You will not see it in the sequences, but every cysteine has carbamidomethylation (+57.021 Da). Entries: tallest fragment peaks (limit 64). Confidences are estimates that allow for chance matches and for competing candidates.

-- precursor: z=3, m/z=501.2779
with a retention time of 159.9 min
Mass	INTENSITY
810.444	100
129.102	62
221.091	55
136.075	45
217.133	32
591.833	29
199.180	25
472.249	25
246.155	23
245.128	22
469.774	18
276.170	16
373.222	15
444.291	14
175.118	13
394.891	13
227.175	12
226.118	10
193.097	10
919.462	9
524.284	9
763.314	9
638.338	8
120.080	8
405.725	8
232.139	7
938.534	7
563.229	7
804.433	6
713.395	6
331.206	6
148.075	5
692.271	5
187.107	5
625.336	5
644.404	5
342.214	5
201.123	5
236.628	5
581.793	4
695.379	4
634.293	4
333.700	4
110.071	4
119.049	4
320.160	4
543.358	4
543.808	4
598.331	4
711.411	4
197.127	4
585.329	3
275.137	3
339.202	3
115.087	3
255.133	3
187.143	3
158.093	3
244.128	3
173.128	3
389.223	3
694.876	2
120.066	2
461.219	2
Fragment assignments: y1 +R 175.12, y2 +A 246.16, y4 +PE 472.25, y4++ 236.63, y5 +I 585.33, y6 +Q 713.40, y7 +P 810.44, y7++ 405.73, y8 +K 938.53, y8++ 469.77, y10++ +PF 591.83, y10+++ 394.89, b2 +YG 221.09, b3 +V 320.16, y1-NH3 158.09, y6-H2O 695.38, a2 193.10, VP internal 197.13, PF-CO internal 217.13, PQ internal 226.12, PF internal 245.13, FK internal 276.17, PQI internal 339.20, PFK internal 373.22, PFKPQ internal 598.33, PFKPQI internal 711.41, imm(F) 120.08, imm(Y) 136.08
Proposed peptides:
1. YGVPFKPQIPEAR (0.99)
PTMs: none
Molecular formula: C71H108N18O18
Theoretical neutral mass: 1500.8089 Da
Precursor error: +2.0 ppm
Intensity explained: 65%
Backbone bonds with an ion: 9 of 12
Source protein: Targeting protein for Xklp2 (TPX2, Q9ULW0)
Residues: 519-531
Measured neutral mass: 1500.812 Da

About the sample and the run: The sample material stems from Homo sapiens. Recorded for this sample: strain: K562; treatment: none (nuclear proteome); extract: nuclear extract, FASP digest; method: label-free, SAX fractionation; fraction: SAX pH 11. Peptide fragmentation: HCD.